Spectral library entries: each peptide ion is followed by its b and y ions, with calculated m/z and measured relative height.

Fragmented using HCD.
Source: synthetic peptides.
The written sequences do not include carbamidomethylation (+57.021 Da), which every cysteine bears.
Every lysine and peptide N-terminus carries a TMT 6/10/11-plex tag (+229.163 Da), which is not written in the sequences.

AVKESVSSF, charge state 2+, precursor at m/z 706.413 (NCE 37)
Peak: 166.086 / 11 [y(1)]
Peak: 253.118 / 9 [y(2)]
Peak: 301.207 / 31 [b(1)]
Peak: 340.150 / 2 [y(3)]
Peak: 400.276 / 22 [b(2)]
Peak: 443.792 / 43 [b(4)²⁺]
Peak: 487.308 / 100 [b(5)²⁺]
Peak: 536.842 / 59 [b(6)²⁺]
Peak: 580.358 / 64 [b(7)²⁺]
Peak: 623.874 / 27 [b(8)²⁺]
Peak: 757.534 / 4 [b(3)]
Peak: 886.576 / 11 [b(4)]
Peak: 973.608 / 12 [b(5)]
Peak: 1012.551 / 19 [y(7)]
Peak: 1072.677 / 5 [b(6)]
Peak: 1111.620 / 14 [y(8)]
Peak: 1159.709 / 2 [b(7)]

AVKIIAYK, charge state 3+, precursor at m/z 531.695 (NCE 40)
Peak: 301.207 / 60 [b(1)]
Peak: 376.276 / 80 [y(1)]
Peak: 379.270 / 69 [b(3)²⁺]
Peak: 400.276 / 39 [b(2)]
Peak: 435.812 / 78 [b(4)²⁺]
Peak: 492.355 / 59 [b(5)²⁺]
Peak: 527.873 / 50 [b(6)²⁺]
Peak: 539.339 / 56 [y(2)]
Peak: 597.405 / 25 [y(6)²⁺]
Peak: 609.405 / 16 [b(7)²⁺]
Peak: 610.376 / 100 [y(3)]
Peak: 646.939 / 26 [y(7)²⁺]
Peak: 723.460 / 66 [y(4)]
Peak: 757.534 / 16 [b(3)]
Peak: 836.544 / 34 [y(5)]
Peak: 870.618 / 16 [b(4)]
Peak: 983.702 / 12 [b(5)]
Peak: 1054.739 / 10 [b(6)]
Peak: 1217.802 / 3 [b(7)]

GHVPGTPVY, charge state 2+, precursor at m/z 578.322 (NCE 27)
Peak: 182.081 / 3 [y(1)]
Peak: 281.150 / 4 [y(2)]
Peak: 310.690 / 1 [b(4)²⁺]
Peak: 339.200 / 4 [b(5)²⁺]
Peak: 378.202 / 62 [y(3)]
Peak: 389.724 / 30 [b(6)²⁺]
Peak: 424.251 / 21 [b(2)]
Peak: 438.250 / 15 [b(7)²⁺]
Peak: 479.250 / 4 [y(4)]
Peak: 487.785 / 56 [b(8)²⁺]
Peak: 523.319 / 99 [b(3)]
Peak: 620.372 / 2 [b(4)]
Peak: 633.324 / 35 [y(6)]
Peak: 677.393 / 9 [b(5)]
Peak: 732.393 / 2 [y(7)]
Peak: 778.441 / 100 [b(6)]
Peak: 974.562 / 4 [b(8)]

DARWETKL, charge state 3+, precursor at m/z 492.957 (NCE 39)
Peak: 132.102 / 2 [y(1)]
Peak: 286.671 / 30 [b(3)²⁺]
Peak: 345.197 / 65 [b(1)]
Peak: 379.711 / 4 [b(4)²⁺]
Peak: 416.234 / 15 [b(2)]
Peak: 444.232 / 15 [b(5)²⁺]
Peak: 489.360 / 26 [y(2)]
Peak: 494.756 / 4 [b(6)²⁺]
Peak: 531.319 / 4 [y(6)²⁺]
Peak: 566.837 / 100 [y(7)²⁺]
Peak: 572.335 / 4 [b(3)]
Peak: 590.407 / 41 [y(3)]
Peak: 719.450 / 15 [y(4)]
Peak: 887.457 / 2 [b(5)]
Peak: 905.529 / 11 [y(5)]
Peak: 988.505 / 4 [b(6)]

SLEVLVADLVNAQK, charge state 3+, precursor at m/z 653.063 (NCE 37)
Peak: 317.202 / 2 [b(1)]
Peak: 376.276 / 33 [y(1)]
Peak: 430.286 / 2 [b(2)]
Peak: 504.334 / 40 [y(2)]
Peak: 559.329 / 19 [b(3)]
Peak: 575.371 / 29 [y(3)]
Peak: 658.397 / 65 [b(4)]
Peak: 689.414 / 65 [y(4)]
Peak: 771.481 / 100 [b(5)]
Peak: 788.483 / 18 [y(5)]
Peak: 870.550 / 20 [b(6)]
Peak: 901.567 / 2 [y(6)]
Peak: 941.587 / 7 [b(7)]
Peak: 1016.594 / 3 [y(7)]
Peak: 1056.614 / 57 [b(8)]
Peak: 1087.631 / 3 [y(8)]
Peak: 1169.698 / 6 [b(9)]
Peak: 1268.766 / 1 [b(10)]

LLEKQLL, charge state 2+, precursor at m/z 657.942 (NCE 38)
Peak: 132.102 / 5 [y(1)]
Peak: 245.186 / 3 [y(2)]
Peak: 343.254 / 82 [b(1)]
Peak: 456.338 / 33 [b(2)]
Peak: 471.823 / 34 [b(4)²⁺]
Peak: 535.852 / 100 [b(5)²⁺]
Peak: 585.381 / 35 [b(3)]
Peak: 592.394 / 58 [b(6)²⁺]
Peak: 730.502 / 24 [y(4)]
Peak: 859.545 / 18 [y(5)]
Peak: 972.629 / 27 [y(6)]